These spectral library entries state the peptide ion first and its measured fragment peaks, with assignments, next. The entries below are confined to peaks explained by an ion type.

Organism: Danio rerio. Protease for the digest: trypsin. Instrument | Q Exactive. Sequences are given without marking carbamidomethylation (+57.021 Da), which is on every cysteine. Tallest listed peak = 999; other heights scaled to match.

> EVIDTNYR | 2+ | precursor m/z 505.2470
[72.081,249] "immonium V"
[74.060,129] "immonium T"
[84.045,146] "immonium E-H2O"
[86.097,999] "immonium L/I"
[87.056,58] "immonium N"
[102.055,122] "a1"
[112.087,40] "immonium R-NH3"
[136.075,353] "immonium Y"
[158.091,48] "y1-NH3"
[175.118,310] "y1"
[201.123,318] "a2"
[211.107,40] "b2-H2O"
[229.117,103] "b2"
[440.727,157] "y7++"
[496.242,179] "p-H2O++"
[553.271,187] "y4"
[668.296,253] "y5"
[781.380,176] "y6"
[835.371,33] "b7"
Probability: 90%

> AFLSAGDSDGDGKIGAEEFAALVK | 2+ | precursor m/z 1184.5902
[191.117,614] "a2"
[201.124,233] "internal LS"
[219.112,979] "b2"
[246.181,522] "y2"
[290.149,185] "internal FAA"
[332.197,395] "b3"
[359.264,372] "y3"
[401.219,251] "b4-H2O"
[419.227,179] "b4"
[430.301,358] "y4"
[501.341,218] "y5"
[648.405,253] "y6"
[777.457,207] "y7"
[853.929,202] "y17++"
[864.372,179] "b9"
[975.478,227] "y20++"
[1018.992,297] "y21++"
[1034.552,999] "y10"
[1036.427,186] "b11"
[1075.526,252] "y22++"
[1147.644,437] "y11"
[1175.569,253] "p-H2O++"
[1221.536,203] "b13"
[1306.620,205] "a14"
[1332.759,614] "y13"
[1334.612,365] "b14"
[1504.791,481] "y15"
[1706.846,248] "y17"
[1878.918,289] "y19"
[2036.976,174] "y21"
Probability: 99%